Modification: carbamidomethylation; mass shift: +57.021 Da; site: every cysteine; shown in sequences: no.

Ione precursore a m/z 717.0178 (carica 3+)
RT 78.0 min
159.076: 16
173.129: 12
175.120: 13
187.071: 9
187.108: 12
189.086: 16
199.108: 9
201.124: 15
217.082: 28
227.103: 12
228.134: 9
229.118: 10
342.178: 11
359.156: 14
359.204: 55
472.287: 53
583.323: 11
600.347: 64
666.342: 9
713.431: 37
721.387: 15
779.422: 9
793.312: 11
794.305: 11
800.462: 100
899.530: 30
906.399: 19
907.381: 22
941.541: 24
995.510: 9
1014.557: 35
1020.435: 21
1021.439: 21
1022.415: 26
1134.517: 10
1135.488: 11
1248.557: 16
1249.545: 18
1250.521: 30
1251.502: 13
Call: DAPDHQ(+0.98)ELN(+0.98)LDVSLQLPSR (80%) or something else (20%)
Neutral mass: 2148.032 Da
Ions assigned: 800.462 y7 | 600.347 y5 | 359.204 y3 | 472.287 y4 | 713.431 y6 | 1014.557 y9 | 899.530 y8 | 1250.521 b11 | 1022.415 b9 | 907.381 b8 | 159.076 a2 | 201.124 int. SL | 175.120 y1 | 187.108 int. VS | 173.129 int. SL-CO | 342.178 y3-NH3 | 583.323 y5-NH3 | 1135.488 b10 | 229.118 int. LN(+0.98) | 187.071 b2 | 228.134 y4-NH3^2+

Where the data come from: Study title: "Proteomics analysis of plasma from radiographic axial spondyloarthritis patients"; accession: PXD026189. Sample species: Homo sapiens. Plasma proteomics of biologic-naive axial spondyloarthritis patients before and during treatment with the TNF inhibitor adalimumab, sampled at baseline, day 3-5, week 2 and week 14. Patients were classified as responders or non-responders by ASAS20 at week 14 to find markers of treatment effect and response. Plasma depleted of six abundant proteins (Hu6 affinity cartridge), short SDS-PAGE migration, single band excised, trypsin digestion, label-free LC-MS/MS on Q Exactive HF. Digested with trypsin. Recorded on Q Exactive HF.